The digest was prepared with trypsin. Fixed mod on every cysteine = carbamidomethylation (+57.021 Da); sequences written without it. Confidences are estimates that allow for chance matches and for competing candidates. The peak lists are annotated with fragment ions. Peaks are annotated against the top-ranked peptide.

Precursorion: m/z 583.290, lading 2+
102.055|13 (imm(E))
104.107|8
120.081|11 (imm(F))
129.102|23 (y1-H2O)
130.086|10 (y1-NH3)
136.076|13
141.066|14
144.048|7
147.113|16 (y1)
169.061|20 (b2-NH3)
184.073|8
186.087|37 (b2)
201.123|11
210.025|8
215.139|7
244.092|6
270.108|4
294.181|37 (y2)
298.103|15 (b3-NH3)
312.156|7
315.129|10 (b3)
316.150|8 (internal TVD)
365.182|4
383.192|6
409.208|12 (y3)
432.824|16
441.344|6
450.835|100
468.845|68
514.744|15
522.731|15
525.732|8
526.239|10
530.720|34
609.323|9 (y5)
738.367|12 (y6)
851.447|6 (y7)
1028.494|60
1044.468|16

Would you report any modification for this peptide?
No, nothing to report.

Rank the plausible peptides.
* ANELETVDFK, probability 0.99

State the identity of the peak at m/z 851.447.
The signal at m/z 851.447 corresponds to y7, namely the last 7 residues (LETVDFK), charge 1+.

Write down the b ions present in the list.
b2 and b3.

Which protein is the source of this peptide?
Serpin B5 (Serpinb5, P70564), residues 113 to 122; it is shared, with other genes numbering 1.